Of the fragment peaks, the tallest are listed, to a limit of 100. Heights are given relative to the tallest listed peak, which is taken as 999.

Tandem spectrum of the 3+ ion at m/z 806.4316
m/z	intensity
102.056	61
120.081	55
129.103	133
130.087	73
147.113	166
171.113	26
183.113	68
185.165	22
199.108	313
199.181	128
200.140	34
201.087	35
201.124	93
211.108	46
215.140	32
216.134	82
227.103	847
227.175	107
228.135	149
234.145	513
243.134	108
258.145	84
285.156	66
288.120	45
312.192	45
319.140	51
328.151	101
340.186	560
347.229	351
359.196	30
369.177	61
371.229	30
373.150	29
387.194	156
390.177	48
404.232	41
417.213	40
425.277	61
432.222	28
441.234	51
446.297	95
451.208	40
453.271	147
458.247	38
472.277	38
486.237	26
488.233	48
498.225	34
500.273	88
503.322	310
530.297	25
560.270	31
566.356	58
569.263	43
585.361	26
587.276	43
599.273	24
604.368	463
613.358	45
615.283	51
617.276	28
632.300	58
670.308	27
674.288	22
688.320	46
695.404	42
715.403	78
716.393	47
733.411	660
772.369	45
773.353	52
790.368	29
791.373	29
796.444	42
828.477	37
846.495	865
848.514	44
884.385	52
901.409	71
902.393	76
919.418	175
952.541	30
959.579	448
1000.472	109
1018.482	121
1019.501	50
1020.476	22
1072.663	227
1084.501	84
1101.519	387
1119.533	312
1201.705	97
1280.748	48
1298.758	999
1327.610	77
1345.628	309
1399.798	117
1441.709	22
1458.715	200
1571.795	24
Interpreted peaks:
ion	m/z
y1 +K	147.113
y2 +S	234.145
y3 +I	347.229
y4 +V	446.297
y5 +G	503.322
y6 +T	604.368
y7 +E	733.411
y8 +L	846.495
y9 +L	959.579
y10 +L	1072.663
y11 +E	1201.705
y12 +P	1298.758
y13 +T	1399.798
b2 +LN	228.135
b3 +G	285.156
b4 +F	432.222
b6 +AE	632.300
b8 +GT	790.368
b9 +E	919.418
b10 +V	1018.482
b11 +T	1119.533
b13 +PE	1345.628
b14 +L	1458.715
b15 +L	1571.795
y1-H2O	129.103
y1-NH3	130.087
y2-H2O	216.134
y4-NH3 2+	215.140
y7-H2O	715.403
y8-H2O	828.477
y12-H2O	1280.748
b2-NH3	211.108
b5-NH3	486.237
b6-NH3	615.283
b8-H2O	772.369
b8-NH3	773.353
b9-H2O	901.409
b9-NH3	902.393
b10-H2O	1000.472
b11-H2O	1101.519
b13-H2O	1327.610
a2	200.140
a4	404.232
TP-CO internal	171.113
VT-H2O internal	183.113
TP internal	199.108
LL-CO internal	199.181
AE internal	201.087
VT internal	201.124
PE internal	227.103
LL internal	227.175
EL internal	243.134
TGV internal	258.145
EGT internal	288.120
NGF internal	319.140
TPE internal	328.151
PEL internal	340.186
TGVI internal	371.229
NGFA internal	390.177
TPEL internal	441.234
PELL internal	453.271
PELLL internal	566.356
immonium E	102.056
immonium F	120.081
b8 M+1	791.373
Leading candidate: LNGFAEGTEVTPELLLETGVISK 0.99
PTMs: none | Elemental formula: C108H177N25O37 | Monoisotopic mass: 2416.2737 Da | Intensity explained: 88% | Bond coverage: 19 of 22 | Protein: Large ribosomal subunit protein uL15 (rplO, P19946) | Residues: 82-104 | Organism: Bacillus subtilis | Precursor neutral mass: 2416.273 Da

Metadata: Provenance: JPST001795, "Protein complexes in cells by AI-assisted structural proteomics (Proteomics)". The sample under study is from Bacillus subtilis subsp. subtilis str. 168. Proteolysis was carried out with trypsin. Data acquired on Q Exactive.